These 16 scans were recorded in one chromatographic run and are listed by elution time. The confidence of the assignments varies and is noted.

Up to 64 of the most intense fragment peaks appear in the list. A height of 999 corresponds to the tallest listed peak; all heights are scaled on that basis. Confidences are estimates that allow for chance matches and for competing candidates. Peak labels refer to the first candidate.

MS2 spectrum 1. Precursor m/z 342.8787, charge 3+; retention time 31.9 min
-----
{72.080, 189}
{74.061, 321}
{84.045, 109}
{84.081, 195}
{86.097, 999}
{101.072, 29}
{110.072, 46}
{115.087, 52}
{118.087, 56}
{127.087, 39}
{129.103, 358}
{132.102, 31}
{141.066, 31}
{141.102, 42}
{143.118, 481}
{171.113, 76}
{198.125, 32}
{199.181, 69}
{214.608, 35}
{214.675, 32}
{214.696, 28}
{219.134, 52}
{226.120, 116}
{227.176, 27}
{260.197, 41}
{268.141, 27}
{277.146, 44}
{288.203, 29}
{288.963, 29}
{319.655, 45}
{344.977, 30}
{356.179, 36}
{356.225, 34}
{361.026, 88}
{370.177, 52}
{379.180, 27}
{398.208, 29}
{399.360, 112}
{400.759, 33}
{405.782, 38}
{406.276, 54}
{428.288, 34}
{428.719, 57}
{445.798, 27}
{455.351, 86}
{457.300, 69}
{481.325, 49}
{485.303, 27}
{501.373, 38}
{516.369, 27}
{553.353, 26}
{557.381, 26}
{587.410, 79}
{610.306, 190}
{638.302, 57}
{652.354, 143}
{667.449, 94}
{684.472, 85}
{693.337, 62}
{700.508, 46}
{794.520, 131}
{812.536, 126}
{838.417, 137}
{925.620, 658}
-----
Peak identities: no assignments
Candidates, best first: no confident match

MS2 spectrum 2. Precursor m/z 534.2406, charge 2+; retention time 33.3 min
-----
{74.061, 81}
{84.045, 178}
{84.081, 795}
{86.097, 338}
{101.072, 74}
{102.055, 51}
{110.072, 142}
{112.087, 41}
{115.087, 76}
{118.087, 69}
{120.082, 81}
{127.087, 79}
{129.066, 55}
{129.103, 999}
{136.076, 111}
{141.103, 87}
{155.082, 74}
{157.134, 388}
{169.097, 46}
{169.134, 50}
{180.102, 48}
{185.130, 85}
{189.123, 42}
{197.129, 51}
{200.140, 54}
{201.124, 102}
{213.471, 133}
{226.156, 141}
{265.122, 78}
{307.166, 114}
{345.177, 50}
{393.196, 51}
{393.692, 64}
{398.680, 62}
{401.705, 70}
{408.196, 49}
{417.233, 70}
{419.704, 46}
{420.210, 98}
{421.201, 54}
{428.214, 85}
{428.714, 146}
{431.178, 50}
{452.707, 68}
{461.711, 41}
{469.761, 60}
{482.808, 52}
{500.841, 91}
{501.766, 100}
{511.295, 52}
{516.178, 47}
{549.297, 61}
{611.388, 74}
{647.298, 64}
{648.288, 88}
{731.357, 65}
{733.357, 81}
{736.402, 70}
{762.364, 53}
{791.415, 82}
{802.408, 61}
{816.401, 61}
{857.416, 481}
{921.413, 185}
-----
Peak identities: no assignments
Candidates, best first: unassigned

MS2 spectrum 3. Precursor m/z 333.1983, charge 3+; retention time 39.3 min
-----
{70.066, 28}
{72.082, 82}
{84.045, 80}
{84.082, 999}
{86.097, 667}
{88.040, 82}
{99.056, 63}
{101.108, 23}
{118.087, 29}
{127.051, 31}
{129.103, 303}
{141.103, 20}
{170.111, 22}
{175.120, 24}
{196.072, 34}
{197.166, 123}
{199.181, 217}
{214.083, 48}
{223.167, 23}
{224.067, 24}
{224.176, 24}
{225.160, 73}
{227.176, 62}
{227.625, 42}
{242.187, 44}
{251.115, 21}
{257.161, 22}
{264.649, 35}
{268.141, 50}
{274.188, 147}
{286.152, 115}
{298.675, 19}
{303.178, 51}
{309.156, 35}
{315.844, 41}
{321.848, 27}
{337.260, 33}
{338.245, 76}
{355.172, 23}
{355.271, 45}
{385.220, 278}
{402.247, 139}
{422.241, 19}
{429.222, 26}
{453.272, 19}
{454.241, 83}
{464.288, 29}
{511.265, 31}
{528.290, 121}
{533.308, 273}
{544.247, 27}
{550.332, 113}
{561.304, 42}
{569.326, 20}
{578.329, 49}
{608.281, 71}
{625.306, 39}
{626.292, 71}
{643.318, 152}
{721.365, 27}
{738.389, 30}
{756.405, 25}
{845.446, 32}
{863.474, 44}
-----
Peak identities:
- immonium P, 70.07
- immonium Q-NH3, 84.05
- immonium K-NH3, 84.08
- immonium L/I, 86.10
- immonium D, 88.04
- immonium K, 101.11
- y_1, 175.12
- a_2, 199.18
- b_2, 227.18
- y_4-NH3²⁺, 227.63
- y_5²⁺, 264.65
- y_2-NH3, 286.15
- y_2, 303.18
- b_3-H2O, 337.26
- b_3-NH3, 338.25
- b_3, 355.27
- b_4-NH3, 453.27
- y_4-NH3, 454.24
- y_5-NH3, 511.27
- y_5, 528.29
- y_6-H2O, 625.31
- y_6-NH3, 626.29
- y_6, 643.32
Candidates, best first:
1) LLKDGPAQR: 0.90
Mass error: +1.4 ppm
Intensity explained: 55%
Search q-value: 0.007
From protein: PDZ domain-containing protein MAGIX (MAGIX, Q9H6Y5)
Organism: Homo sapiens

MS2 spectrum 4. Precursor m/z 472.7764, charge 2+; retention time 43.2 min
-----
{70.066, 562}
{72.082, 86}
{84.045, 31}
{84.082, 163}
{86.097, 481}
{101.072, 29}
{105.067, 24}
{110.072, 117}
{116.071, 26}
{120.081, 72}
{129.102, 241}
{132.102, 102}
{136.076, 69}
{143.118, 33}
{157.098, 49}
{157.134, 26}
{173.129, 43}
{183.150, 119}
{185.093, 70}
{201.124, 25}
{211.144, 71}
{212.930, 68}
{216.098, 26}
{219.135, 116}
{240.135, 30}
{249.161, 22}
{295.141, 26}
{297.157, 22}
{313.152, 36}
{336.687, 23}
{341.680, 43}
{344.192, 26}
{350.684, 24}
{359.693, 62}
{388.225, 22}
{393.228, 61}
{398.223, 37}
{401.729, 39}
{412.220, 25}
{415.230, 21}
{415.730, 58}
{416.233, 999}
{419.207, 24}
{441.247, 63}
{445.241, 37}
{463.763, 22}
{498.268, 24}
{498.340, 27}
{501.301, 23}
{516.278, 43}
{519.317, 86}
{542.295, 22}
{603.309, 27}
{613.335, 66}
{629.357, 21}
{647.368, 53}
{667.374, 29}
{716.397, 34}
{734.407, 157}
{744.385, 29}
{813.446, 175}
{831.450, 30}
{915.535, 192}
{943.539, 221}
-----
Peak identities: no assignments
Candidates, best first: no confident match

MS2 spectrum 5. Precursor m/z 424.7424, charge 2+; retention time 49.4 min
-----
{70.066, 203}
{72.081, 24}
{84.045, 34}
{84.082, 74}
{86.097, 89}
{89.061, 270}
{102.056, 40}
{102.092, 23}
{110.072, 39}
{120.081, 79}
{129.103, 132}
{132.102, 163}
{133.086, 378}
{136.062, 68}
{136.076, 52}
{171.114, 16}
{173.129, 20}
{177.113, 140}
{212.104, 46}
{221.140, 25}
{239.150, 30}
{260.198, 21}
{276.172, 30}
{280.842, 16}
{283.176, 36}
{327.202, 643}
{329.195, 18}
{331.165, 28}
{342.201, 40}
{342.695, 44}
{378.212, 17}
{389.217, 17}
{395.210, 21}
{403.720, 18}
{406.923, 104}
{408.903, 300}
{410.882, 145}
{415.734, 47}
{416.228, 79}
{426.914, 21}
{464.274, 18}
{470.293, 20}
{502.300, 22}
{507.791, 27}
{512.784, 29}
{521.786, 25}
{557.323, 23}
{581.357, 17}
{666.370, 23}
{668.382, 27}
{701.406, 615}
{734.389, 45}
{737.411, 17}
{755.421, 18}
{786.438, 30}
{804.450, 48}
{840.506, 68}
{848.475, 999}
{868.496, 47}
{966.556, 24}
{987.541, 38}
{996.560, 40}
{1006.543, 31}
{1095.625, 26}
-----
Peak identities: no assignments
Candidates, best first: unassigned

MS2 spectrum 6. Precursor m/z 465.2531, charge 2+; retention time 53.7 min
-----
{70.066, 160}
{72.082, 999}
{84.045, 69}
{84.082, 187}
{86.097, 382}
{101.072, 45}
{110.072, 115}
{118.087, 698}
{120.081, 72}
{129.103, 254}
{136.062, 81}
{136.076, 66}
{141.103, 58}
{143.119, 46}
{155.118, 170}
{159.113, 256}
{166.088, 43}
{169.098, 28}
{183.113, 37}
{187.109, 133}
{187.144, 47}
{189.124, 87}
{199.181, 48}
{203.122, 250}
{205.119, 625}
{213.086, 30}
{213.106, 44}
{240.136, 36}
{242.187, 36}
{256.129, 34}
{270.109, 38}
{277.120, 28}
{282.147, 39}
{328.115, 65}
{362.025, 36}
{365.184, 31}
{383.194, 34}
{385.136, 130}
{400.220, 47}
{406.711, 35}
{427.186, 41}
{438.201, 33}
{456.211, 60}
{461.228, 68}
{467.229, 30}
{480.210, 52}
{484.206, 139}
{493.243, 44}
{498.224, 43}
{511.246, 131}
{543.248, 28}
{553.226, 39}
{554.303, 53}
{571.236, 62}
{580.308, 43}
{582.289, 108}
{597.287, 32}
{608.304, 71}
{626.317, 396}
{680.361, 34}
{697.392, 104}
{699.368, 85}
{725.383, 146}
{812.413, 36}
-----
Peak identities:
- immonium P, 70.07
- immonium V, 72.08
- immonium K-NH3, 84.08
- immonium L/I, 86.10
- y_1, 118.09
- y_2-H2O, 187.11
- y_2, 205.12
- int PD, 213.09
- b_2, 242.19
- int GPD, 270.11
- int PDD, 328.12
- int LGPD, 383.19
- int GPDD, 385.14
- b_8²⁺, 406.71
- int PDDV, 427.19
- b_6-H2O, 608.30
- b_6, 626.32
- a_7, 697.39
- b_7, 725.38
- b_8, 812.41
Candidates, best first:
1) KLGPDDVSV: 0.75

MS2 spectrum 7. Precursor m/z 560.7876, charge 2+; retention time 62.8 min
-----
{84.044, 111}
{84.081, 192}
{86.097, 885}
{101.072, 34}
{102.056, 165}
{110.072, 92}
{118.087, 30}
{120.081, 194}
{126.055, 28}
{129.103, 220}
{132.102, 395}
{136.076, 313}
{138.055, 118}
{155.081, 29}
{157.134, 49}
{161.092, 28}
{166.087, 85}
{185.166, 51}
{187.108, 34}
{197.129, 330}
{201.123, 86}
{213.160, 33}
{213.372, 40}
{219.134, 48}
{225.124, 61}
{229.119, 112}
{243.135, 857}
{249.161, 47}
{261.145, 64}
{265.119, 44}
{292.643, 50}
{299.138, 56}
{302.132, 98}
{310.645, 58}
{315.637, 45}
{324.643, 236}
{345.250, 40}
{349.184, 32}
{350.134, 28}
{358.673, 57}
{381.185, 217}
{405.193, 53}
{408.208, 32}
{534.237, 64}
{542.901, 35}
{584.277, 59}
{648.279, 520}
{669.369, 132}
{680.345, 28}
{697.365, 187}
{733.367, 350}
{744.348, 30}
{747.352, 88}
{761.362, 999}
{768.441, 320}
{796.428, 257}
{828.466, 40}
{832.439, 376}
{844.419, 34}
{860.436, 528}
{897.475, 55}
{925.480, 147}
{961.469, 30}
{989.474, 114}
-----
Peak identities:
- immonium E-H2O, 84.04
- immonium L/I, 86.10
- immonium E, 102.06
- y_1, 132.10
- int LV-CO, 185.17
- int VE-CO, 201.12
- int LV, 213.16
- int VE, 229.12
- y_2-H2O, 243.14
- y_2, 261.15
- b_5-H2O²⁺, 315.64
- b_5²⁺, 324.64
- b_6²⁺, 381.19
- b_3, 405.19
- b_4, 534.24
- b_5-CH4SO, 584.28
- b_5, 648.28
- b_6-CH4SO, 697.37
- a_6, 733.37
- b_6, 761.36
- a_7, 832.44
- b_7, 860.44
- b_8-CH4SO, 925.48
- b_8, 989.47
Candidates, best first:
1) RTM[Oxidation]ENLVEL: 0.95
Mass error: +1.1 ppm
Intensity explained: 65%
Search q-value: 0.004
From protein: Tubby-related protein 3 (TULP3, O75386)
Organism: Homo sapiens

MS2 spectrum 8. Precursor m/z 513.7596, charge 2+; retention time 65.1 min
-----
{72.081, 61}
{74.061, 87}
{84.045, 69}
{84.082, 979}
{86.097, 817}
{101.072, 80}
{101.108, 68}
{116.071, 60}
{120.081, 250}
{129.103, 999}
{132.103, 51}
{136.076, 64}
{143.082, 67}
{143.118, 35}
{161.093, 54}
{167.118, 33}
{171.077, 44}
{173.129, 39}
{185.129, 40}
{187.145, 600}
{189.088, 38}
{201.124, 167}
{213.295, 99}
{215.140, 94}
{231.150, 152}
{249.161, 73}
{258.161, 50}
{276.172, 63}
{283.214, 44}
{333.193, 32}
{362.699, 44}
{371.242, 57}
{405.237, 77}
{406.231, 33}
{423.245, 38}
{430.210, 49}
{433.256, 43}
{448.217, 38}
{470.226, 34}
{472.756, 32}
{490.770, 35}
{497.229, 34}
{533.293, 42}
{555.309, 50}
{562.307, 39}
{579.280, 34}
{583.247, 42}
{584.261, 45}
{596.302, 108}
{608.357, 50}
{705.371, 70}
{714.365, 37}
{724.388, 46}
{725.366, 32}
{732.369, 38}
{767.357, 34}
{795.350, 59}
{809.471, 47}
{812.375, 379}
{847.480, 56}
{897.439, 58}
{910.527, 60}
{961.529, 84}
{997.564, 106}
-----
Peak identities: no assignments
Candidates, best first: no reliable match

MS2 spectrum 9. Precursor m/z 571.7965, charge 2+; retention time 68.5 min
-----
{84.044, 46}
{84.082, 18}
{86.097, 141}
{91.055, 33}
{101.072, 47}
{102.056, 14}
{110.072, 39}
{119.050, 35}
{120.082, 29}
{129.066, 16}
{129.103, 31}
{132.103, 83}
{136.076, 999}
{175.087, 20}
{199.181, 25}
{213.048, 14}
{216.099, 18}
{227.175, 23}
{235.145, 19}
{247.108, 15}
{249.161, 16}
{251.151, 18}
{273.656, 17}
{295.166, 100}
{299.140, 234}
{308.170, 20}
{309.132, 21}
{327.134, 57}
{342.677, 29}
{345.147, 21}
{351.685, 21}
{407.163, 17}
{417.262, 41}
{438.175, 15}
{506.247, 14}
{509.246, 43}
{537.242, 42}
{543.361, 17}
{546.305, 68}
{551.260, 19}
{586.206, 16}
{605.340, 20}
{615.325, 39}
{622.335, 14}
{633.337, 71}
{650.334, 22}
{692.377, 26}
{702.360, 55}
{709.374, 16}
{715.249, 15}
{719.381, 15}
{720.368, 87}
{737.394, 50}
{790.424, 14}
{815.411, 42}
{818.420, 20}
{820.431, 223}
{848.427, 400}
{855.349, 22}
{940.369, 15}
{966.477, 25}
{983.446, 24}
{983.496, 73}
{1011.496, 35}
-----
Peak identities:
- immonium E-H2O, 84.04
- immonium L/I, 86.10
- immonium Q, 101.07
- immonium E, 102.06
- immonium F, 120.08
- y_1, 132.10
- immonium Y, 136.08
- int SQ, 216.10
- b_4²⁺, 273.66
- y_2, 295.17
- b_5-H2O²⁺, 308.17
- b_6-H2O²⁺, 351.69
- b_3, 417.26
- b_8²⁺, 506.25
- b_4, 546.31
- a_5, 605.34
- b_5-H2O, 615.33
- b_5, 633.34
- a_6, 692.38
- b_6-H2O, 702.36
- b_6, 720.37
- a_7, 820.43
- b_7, 848.43
- a_8, 983.50
- b_8, 1011.50
Candidates, best first:
1) RLFESSQYL: 0.95
Mass error: +1.5 ppm
Intensity explained: 70%
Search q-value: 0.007
From protein: Protein MON2 homolog (MON2, Q7Z3U7)
Organism: Homo sapiens

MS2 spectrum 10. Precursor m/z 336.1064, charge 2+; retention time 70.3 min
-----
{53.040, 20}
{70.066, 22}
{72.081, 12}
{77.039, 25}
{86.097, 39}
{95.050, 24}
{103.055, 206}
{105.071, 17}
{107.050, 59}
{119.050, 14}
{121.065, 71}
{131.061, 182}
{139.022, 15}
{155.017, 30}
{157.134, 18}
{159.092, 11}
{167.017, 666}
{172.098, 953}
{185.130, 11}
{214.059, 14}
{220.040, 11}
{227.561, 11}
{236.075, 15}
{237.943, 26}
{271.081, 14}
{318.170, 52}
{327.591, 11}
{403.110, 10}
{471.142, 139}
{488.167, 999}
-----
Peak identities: no assignments
Candidates, best first: no confident match

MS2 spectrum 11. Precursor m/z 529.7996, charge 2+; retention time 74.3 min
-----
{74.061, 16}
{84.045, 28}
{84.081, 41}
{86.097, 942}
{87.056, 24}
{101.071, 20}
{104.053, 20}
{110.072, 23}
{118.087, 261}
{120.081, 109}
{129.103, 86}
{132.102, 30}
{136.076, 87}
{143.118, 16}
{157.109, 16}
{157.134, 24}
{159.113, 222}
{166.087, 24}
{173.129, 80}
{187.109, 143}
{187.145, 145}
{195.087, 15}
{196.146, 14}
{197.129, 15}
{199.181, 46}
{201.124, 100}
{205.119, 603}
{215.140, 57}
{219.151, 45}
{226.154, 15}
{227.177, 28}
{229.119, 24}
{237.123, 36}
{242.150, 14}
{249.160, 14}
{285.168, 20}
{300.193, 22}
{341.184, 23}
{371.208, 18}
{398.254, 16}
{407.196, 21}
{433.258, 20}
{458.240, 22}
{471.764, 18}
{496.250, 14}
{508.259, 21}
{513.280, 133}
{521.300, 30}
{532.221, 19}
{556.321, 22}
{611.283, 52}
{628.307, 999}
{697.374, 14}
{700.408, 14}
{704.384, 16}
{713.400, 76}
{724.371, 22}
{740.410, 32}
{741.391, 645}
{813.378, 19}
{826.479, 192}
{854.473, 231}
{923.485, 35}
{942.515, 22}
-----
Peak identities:
- immonium Q-NH3, 84.05
- immonium L/I, 86.10
- immonium Q, 101.07
- y_1, 118.09
- int LS-CO, 173.13
- y_2-H2O, 187.11
- int IL-CO, 199.18
- int LS, 201.12
- y_2, 205.12
- int IL, 227.18
- int ID, 229.12
- int QI, 242.15
- b_2, 285.17
- y_3-H2O, 300.19
- b_3, 398.25
- b_4-NH3, 496.25
- b_4, 513.28
- b_5-NH3, 611.28
- b_5, 628.31
- a_6, 713.40
- b_6-NH3, 724.37
- b_6, 741.39
- a_7, 826.48
- b_7, 854.47
Candidates, best first:
1) RQIDDILSV: 0.98
Mass error: +7.4 ppm
Intensity explained: 76%
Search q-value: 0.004
From protein: Aldo-keto reductase family 1 member A1 (AKR1A1, P14550)
Organism: Homo sapiens

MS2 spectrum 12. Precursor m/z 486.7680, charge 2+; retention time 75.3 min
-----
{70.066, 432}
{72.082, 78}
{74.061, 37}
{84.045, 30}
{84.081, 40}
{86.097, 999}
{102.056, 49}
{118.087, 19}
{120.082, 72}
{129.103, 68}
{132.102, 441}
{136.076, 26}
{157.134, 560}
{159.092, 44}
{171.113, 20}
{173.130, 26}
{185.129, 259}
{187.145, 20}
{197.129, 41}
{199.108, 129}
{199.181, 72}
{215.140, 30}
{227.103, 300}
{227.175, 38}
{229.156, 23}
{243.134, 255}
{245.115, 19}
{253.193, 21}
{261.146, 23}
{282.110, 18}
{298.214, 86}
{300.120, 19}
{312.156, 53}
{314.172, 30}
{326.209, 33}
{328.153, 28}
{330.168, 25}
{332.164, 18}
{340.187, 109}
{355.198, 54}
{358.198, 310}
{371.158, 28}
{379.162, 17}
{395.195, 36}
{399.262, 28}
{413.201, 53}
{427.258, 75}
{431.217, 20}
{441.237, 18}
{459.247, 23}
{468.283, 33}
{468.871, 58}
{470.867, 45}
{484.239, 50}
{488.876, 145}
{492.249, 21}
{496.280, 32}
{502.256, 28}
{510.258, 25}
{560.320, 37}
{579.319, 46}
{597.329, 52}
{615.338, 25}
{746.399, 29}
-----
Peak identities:
- immonium P, 70.07
- immonium T, 74.06
- immonium E-H2O, 84.05
- immonium L/I, 86.10
- immonium E, 102.06
- y_1, 132.10
- a_2, 157.13
- int TP-CO, 171.11
- b_2, 185.13
- int TP, 199.11
- int II-CO, 199.18
- int PE, 227.10
- int II, 227.18
- y_2-H2O, 243.13
- y_2, 261.15
- b_3, 298.21
- int IES-H2O, 312.16
- int TPE, 328.15
- int IES, 330.17
- y_3-H2O, 340.19
- y_3, 358.20
- a_4, 399.26
- b_4, 427.26
- int IEST, 431.22
- y_4-H2O, 441.24
- y_4, 459.25
- b_5-H2O, 496.28
- b_6-H2O, 597.33
- b_6, 615.34
Candidates, best first:
1) AIIESTPEL: 0.98
Mass error: +4.0 ppm
Intensity explained: 77%
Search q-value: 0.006
From protein: C-Jun-amino-terminal kinase-interacting protein 4 (SPAG9, O60271)
Organism: Homo sapiens

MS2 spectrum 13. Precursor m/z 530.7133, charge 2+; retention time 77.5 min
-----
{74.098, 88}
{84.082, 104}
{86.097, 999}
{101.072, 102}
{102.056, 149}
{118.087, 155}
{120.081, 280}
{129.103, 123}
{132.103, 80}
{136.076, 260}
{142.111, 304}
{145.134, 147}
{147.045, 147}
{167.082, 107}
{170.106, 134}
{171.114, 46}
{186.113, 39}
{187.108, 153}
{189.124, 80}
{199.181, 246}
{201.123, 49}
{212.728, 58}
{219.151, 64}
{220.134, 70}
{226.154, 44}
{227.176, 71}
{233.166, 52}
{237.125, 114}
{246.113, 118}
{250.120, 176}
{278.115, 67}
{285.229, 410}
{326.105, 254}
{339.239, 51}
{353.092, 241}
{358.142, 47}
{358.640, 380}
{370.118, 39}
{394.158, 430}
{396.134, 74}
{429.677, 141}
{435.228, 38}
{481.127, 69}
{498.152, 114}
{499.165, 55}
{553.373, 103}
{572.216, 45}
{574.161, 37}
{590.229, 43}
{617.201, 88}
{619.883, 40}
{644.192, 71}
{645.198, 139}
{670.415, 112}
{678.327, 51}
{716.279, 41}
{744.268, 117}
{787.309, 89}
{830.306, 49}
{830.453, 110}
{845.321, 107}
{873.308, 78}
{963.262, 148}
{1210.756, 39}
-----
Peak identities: no assignments
Candidates, best first: unidentified

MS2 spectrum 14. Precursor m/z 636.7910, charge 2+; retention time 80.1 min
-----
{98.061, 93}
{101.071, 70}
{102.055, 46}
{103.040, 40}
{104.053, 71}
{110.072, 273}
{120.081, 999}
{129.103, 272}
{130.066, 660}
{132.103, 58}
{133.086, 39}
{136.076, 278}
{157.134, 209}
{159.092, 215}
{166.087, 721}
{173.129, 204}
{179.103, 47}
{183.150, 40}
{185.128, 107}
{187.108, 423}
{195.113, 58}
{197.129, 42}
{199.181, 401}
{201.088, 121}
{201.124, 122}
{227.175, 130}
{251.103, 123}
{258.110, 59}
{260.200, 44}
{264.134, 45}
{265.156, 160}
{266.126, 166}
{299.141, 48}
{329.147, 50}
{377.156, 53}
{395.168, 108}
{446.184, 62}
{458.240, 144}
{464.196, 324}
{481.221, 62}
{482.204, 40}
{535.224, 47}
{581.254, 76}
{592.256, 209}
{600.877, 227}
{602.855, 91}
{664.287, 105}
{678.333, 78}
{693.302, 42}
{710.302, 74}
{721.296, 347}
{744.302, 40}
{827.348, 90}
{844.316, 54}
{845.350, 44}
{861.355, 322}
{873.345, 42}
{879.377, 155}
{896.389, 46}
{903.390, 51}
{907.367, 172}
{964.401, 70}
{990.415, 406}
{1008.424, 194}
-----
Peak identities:
- immonium Q, 101.07
- immonium E, 102.06
- immonium H, 110.07
- immonium F, 120.08
- immonium Y, 136.08
- immonium W, 159.09
- y_1, 166.09
- int TV-CO, 173.13
- int TV, 201.12
- int QE, 258.11
- y_2, 265.16
- int HQ, 266.13
- a_2, 299.14
- int HQE-H2O, 377.16
- int HQE, 395.17
- b_3-H2O, 446.18
- b_3, 464.20
- b_4, 592.26
- a_5, 693.30
- b_5, 721.30
- b_7-H2O, 990.42
- b_7, 1008.42
Candidates, best first:
1) YYHQEWTVF: 0.98
Mass error: +5.0 ppm
Intensity explained: 50%
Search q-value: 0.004
From protein: H(+)/Cl(-) exchange transporter 5 (CLCN5, P51795)
Organism: Homo sapiens

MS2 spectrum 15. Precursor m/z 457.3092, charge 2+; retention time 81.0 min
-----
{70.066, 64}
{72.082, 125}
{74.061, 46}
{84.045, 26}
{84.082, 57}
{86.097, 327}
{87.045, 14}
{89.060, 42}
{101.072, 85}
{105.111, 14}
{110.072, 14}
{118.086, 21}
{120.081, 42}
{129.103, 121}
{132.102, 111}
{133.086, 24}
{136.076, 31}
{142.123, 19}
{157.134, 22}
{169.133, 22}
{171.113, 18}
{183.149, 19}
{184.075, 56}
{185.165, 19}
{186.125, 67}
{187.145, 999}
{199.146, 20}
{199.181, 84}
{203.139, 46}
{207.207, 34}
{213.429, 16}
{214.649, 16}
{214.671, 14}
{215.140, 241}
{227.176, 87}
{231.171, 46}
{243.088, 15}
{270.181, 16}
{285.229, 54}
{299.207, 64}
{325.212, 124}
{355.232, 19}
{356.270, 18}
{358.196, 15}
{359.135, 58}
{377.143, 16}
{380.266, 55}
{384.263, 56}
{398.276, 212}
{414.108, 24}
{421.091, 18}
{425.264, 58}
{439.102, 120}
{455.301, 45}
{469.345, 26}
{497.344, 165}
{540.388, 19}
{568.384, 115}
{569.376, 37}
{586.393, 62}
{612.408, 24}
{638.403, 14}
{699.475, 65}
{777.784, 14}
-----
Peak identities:
- immonium V, 72.08
- a_1, 74.06
- immonium K-NH3, 84.08
- immonium L/I, 86.10
- y_1, 132.10
- int LG, 171.11
- int GK, 186.13
- a_2, 187.15
- int VV, 199.15
- int LL-CO, 199.18
- y_2, 203.14
- b_2, 215.14
- int LL, 227.18
- int VVA, 270.18
- int LGK, 299.21
- int GKVV, 384.26
- y_8-NH3²⁺, 398.28
- y_6, 586.39
- b_6, 612.41
- y_7, 699.48
Candidates, best first:
1) TLLGKVVAL: 0.65
2) TLLKGVAVI: 0.15

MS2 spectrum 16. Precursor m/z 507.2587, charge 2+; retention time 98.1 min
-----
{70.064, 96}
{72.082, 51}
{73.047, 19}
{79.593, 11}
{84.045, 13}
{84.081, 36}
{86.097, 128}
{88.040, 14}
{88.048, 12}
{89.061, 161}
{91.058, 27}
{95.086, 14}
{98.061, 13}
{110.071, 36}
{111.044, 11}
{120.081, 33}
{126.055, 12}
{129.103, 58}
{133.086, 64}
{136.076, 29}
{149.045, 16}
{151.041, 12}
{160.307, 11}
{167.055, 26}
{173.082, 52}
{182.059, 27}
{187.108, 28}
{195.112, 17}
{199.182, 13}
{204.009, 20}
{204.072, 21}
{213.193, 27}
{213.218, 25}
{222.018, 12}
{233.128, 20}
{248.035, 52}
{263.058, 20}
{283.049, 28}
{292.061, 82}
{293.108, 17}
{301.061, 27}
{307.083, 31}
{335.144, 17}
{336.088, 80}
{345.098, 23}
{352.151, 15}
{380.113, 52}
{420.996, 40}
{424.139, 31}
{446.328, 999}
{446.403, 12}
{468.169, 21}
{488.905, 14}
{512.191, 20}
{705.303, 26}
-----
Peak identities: no assignments
Candidates, best first: unassigned

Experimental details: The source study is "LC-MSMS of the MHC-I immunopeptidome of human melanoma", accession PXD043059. Source organism: Homo sapiens. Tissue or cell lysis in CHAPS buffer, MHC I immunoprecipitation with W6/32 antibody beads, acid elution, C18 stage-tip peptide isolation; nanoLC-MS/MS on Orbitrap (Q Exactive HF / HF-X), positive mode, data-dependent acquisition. The sample: extract: MHC class I immunoprecipitated peptides. The peptides were not produced by a protease digestion step.